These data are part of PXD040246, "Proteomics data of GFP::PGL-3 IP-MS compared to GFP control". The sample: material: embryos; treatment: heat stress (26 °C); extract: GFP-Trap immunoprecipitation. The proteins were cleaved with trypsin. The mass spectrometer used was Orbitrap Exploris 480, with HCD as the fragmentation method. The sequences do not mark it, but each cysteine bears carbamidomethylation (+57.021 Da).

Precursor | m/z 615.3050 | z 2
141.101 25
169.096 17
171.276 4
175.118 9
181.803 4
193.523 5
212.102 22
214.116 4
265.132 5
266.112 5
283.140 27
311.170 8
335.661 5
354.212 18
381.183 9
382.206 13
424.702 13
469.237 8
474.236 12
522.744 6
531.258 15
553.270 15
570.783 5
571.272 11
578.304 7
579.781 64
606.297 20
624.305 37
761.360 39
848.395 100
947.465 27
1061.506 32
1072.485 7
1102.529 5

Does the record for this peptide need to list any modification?
No, nothing to report.

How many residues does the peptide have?
Peptide length = 11 residues.

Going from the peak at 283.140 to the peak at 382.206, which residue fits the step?
Here the gap is 99.066, a match for valine (V) with its residue mass of 99.068.

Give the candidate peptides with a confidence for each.
APNVSHATNYR - almost certain

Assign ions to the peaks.
y1+ +R = 175.118, y4+ +TNY = 553.270, y5+ +A = 624.305, y6+ +H = 761.360, y6++ = 381.183, y7+ +S = 848.395, y7++ = 424.702, y8+ +V = 947.465, y8++ = 474.236, y9+ +N = 1061.506, y9++ = 531.258, y10++ +P = 579.781, b2+ +AP = 169.096, b3+ +N = 283.140, b4+ +V = 382.206, b5+ +S = 469.237, b6+ +H = 606.297, y9-NH3++ = 522.744, y10-H2O++ = 570.783, y10-NH3++ = 571.272, b3-NH3+ = 266.112, a2+ = 141.101, a4+ = 354.212, a6+ = 578.304, internal-PN = 212.102, internal-NV = 214.116, internal-PNV = 311.170

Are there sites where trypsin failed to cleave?
The peptide contains none.

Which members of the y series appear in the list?
y1, y4, y5, y6, y7, y8, y9 and y10.

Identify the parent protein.
WD_REPEATS_REGION domain-containing protein (sec-31, G5EFY6), residues 59 to 69.

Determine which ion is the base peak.
m/z 848.395 represents y7+, namely the last 7 residues (SHATNYR), charge 1+.